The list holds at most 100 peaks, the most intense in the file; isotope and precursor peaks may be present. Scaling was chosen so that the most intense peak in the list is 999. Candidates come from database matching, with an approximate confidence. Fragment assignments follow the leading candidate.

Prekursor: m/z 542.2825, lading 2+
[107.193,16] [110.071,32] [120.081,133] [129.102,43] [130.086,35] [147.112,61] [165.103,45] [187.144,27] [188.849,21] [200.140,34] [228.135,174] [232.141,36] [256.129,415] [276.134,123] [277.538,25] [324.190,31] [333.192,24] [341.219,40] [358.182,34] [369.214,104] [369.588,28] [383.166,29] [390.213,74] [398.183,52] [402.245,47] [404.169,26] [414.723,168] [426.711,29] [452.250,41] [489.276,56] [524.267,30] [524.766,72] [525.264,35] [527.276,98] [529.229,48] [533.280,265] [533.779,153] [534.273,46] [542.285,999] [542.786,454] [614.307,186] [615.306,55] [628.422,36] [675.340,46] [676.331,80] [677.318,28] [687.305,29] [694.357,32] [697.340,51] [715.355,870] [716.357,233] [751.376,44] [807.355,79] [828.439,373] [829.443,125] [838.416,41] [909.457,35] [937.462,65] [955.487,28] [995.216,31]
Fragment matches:
y1 +K	147.112
y2 +W	333.192
y3 +G	390.213
y4 +H	527.276
y5 +S	614.307
y6 +T	715.355
y6^2+	358.182
y7 +L	828.439
y7^2+	414.723
b2 +(fo)-NL	256.129
b3 +L	369.214
b6 +TSH	694.357
b7 +G	751.376
b8 +W	937.462
y1-H2O	129.102
y1-NH3	130.086
y6-H2O	697.340
b4-H2O	452.250
b6-NH3	677.318
a2	228.135
a3	341.219
a8	909.457
p-H2O^2+	533.280
p^2+	542.285
int. TSHG	383.166
H immonium	110.071
p-H2O^2+ isotope	533.779
p^2+ isotope	542.786
y5 isotope	615.306
y6 isotope	716.357
y7 isotope	829.443
Sequence: (fo)-NLLTSHGWK, 80%

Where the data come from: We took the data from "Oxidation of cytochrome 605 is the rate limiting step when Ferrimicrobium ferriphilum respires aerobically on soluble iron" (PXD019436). The biological material was derived from Ferrimicrobium acidiphilum DSM 19497. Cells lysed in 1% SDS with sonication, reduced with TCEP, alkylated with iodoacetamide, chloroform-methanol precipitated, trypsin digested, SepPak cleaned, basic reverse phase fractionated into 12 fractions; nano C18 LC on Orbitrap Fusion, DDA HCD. Conditions of this sample: strain: DSM 19497; material: cells. The proteins were cleaved with trypsin. Instrument = Orbitrap Fusion; fragmentation = HCD.